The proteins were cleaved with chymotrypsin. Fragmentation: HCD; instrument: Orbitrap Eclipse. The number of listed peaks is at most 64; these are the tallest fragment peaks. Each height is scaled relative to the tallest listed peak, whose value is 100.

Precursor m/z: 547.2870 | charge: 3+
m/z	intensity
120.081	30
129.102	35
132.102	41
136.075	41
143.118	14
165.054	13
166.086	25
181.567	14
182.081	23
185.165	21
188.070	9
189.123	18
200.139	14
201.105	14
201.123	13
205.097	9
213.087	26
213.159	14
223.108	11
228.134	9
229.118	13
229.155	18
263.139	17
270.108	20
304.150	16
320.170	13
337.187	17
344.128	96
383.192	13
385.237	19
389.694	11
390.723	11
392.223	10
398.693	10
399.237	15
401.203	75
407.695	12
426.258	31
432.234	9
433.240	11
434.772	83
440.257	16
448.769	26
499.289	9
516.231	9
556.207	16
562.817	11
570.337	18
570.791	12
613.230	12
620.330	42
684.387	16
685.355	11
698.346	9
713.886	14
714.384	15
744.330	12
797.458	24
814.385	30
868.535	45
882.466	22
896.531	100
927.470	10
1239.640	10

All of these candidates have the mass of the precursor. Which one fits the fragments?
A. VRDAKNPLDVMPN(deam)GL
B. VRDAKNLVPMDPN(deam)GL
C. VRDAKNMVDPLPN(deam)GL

B, that is, VRDAKNLVPMDPN(deam)GL. The number of matched b and y ions is 8 for A, 15 for B and 8 for C.

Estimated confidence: confident
Fragment assignments: [(896.531, "b8+"), (344.128, "int. PMD"), (401.203, "y4+"), (868.535, "a8+"), (620.330, "b11++"), (132.102, "y1+"), (120.081, "b2-NH3++"), (448.769, "b8++"), (797.458, "b7+"), (270.108, "int. PN(deam)G"), (570.337, "b5+"), (189.123, "y2+"), (440.257, "b8-NH3++"), (304.150, "y3+"), (684.387, "b6+"), (556.207, "int. PMDPN(deam)"), (399.237, "b7++"), (383.192, "y4-H2O+"), (613.230, "int. PMDPN(deam)G"), (744.330, "y7+"), (562.817, "b10++"), (390.723, "b7-NH3++"), (1239.640, "b11+"), (516.231, "y5+")]